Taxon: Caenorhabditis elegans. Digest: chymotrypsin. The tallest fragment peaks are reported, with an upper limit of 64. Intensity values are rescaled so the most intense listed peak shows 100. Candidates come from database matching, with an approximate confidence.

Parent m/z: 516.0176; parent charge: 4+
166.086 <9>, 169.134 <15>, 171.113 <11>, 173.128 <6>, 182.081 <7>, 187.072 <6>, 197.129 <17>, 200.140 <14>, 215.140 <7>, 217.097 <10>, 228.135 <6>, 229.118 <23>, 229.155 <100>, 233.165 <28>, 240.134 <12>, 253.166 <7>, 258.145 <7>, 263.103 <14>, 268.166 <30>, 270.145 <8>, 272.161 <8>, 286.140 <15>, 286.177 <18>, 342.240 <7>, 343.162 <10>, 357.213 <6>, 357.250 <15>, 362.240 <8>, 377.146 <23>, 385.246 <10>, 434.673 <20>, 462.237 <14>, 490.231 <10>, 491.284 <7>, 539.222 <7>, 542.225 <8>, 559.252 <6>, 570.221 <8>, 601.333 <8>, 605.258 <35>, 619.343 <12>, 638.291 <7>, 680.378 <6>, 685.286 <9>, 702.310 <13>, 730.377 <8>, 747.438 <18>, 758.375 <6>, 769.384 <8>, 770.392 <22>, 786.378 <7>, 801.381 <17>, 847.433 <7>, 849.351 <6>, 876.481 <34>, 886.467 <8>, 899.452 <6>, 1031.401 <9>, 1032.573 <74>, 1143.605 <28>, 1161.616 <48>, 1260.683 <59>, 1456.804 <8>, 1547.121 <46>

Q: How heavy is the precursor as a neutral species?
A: The m/z less the proton mass (1.00728), all multiplied by 4, is 2060.041 Da.

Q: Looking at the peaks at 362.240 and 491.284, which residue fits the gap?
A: Delta = 129.044; match: glutamate (E) (residue mass 129.043).

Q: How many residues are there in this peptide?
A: Its length is 18 residues.

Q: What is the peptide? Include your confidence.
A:
1. FDNIDPVVEGVEKQESKK 0.99

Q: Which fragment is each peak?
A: 169.134 -> PV-CO internal, 187.072 -> EG internal, 197.129 -> PV internal, 200.140 -> NI-CO internal, 228.135 -> NI internal, 229.118 -> ID internal, 240.134 -> EK-H2O internal, 258.145 -> EK internal, 263.103 -> b(2), 286.140 -> VEG internal, 343.162 -> DNI internal, 357.213 -> VEK internal, 362.240 -> y(3), 377.146 -> b(3), 462.237 -> a(4), 490.231 -> b(4), 491.284 -> y(4), 601.333 -> y(5)-H2O, 605.258 -> b(5), 619.343 -> y(5), 680.378 -> y(12)++, 685.286 -> b(6)-NH3, 702.310 -> b(6), 747.438 -> y(6), 801.381 -> b(7), 876.481 -> y(7), 1032.573 -> y(9), 1143.605 -> y(10)-H2O, 1161.616 -> y(10), 1260.683 -> y(11), 1456.804 -> y(13)

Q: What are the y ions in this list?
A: y3, y4, y5, y6, y7, y9, y10, y11, y12 and y13.

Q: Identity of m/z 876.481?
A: m/z 876.481: y(7), the last 7 residues (EKQESKK), charge 1+.

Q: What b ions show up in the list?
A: b2, b3, b4, b5, b6 and b7.

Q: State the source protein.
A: F-ATPase gamma subunit (CELE_Y69A2AR.18, Q95XJ0), residues 77 to 94.